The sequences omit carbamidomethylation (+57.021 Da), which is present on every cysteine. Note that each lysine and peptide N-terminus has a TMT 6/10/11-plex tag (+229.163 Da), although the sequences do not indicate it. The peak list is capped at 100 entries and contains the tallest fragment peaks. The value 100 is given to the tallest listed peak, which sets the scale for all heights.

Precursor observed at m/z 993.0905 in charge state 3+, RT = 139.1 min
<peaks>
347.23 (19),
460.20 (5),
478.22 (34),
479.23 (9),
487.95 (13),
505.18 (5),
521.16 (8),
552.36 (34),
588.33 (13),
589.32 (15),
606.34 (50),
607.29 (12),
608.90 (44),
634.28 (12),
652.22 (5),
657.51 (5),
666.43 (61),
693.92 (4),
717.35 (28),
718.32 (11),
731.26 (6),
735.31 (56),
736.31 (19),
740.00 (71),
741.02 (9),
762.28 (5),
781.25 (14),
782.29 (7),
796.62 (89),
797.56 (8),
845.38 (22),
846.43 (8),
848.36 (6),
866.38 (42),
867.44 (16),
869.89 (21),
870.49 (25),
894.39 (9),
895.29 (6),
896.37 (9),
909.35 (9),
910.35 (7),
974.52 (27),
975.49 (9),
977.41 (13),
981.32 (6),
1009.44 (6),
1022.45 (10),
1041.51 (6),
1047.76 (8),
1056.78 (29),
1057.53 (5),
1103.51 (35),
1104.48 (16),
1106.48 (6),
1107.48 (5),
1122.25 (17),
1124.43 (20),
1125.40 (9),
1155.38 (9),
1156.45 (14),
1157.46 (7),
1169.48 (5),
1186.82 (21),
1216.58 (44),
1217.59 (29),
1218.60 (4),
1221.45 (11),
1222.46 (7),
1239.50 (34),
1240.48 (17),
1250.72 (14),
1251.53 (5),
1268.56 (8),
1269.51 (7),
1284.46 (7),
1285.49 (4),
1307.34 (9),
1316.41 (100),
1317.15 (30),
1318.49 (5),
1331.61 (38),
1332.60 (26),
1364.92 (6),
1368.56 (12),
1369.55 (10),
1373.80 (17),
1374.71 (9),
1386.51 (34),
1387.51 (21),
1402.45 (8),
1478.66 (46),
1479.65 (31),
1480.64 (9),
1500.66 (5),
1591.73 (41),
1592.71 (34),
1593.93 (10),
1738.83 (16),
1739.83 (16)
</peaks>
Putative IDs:
* DQDEQEELDFLFDEEMEQMDGR [99%]
Calculated mass: 2976.2480 Da; Explained intensity: 80%; Bond coverage: 19 of 21; Protein: La-related protein 1 (LARP1, Q6PKG0); Position in protein: 598-619
Fragment matches: 347.23 -> y3, 478.22 -> y4, 606.34 -> y5, 735.31 -> y6, 866.38 -> y7, 1124.43 -> y9, 1239.50 -> y10, 1386.51 -> y11, 693.92 -> y11^2, 1317.15 -> y21^2, 588.33 -> b3, 717.35 -> b4, 845.38 -> b5, 974.52 -> b6, 1103.51 -> b7, 552.36 -> b7^2, 1216.58 -> b8, 608.90 -> b8^2, 1331.61 -> b9, 666.43 -> b9^2, 1478.66 -> b10, 740.00 -> b10^2, 1591.73 -> b11, 796.62 -> b11^2, 1738.83 -> b12, 869.89 -> b12^2, 1056.78 -> b15^2, 1250.72 -> b18^2, 1316.41 -> b19^2, 1373.80 -> b20^2, 1402.45 -> b21^2, 460.20 -> y4-18, 589.32 -> y5-17, 848.36 -> y7-18, 977.41 -> y8-18, 1106.48 -> y9-18, 1221.45 -> y10-18, 1368.56 -> y11-18, 1122.25 -> b16^2 or y18-18^2, 479.23 -> y4 13C, 607.29 -> y5 13C, 736.31 -> y6 13C, 846.43 -> b5 13C, 867.44 -> y7 13C, 975.49 -> b6 13C, 1104.48 -> b7 13C, 1125.40 -> y9 13C, 1217.59 -> b8 13C, 1240.48 -> y10 13C, 1332.60 -> b9 13C, 1369.55 -> y11-18 13C, 1387.51 -> y11 13C, 1479.65 -> b10 13C, 1592.71 -> b11 13C, 1739.83 -> b12 13C

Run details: Sample from Homo sapiens. Sample conditions: fraction: 2. For digestion, trypsin was used. Data were collected with CID fragmentation on Orbitrap Fusion Lumos. Fragment masses are of low resolution, good to about 0.5 m/z.